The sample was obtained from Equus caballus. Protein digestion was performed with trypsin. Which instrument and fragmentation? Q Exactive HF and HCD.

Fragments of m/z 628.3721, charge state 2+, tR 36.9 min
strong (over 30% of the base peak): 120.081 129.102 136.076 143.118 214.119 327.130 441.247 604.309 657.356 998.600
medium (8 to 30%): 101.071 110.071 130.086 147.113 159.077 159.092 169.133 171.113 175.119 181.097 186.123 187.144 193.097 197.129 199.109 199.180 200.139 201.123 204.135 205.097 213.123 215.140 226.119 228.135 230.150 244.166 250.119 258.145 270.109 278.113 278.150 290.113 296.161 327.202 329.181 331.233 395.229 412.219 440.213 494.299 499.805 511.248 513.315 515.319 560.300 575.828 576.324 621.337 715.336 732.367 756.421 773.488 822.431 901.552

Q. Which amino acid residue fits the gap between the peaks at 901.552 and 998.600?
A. With a residue mass of 97.053, proline (P) matches the gap of 97.048.

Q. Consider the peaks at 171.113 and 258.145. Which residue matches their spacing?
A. The gap is 87.032, which matches serine (S), residue mass 87.032.

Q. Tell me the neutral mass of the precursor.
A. The expression (m/z − 1.00728) × 2 evaluates to 1254.730 Da.

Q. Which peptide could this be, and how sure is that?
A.
- (+57.02)-LSPQTLTAIVR (probable)

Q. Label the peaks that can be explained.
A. 175.119 is y1, 773.488 is y7, 901.552 is y8, 998.600 is y9, 499.805 is y9 2+, 171.113 is b1, 258.145 is b2, 143.118 is a1, 230.150 is a2, 327.202 is a3, 101.071 is imm. Q

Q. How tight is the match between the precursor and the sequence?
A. The theoretical value, m/z 628.3721, yields a relative error of 0.0 ppm.

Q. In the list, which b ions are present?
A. b1 and b2.

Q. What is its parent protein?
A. Grancalcin (GCA, F7BK61), residues 158 to 168; the same sequence is also encoded elsewhere (other genes: 1).

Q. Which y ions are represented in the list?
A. y1, y7, y8 and y9.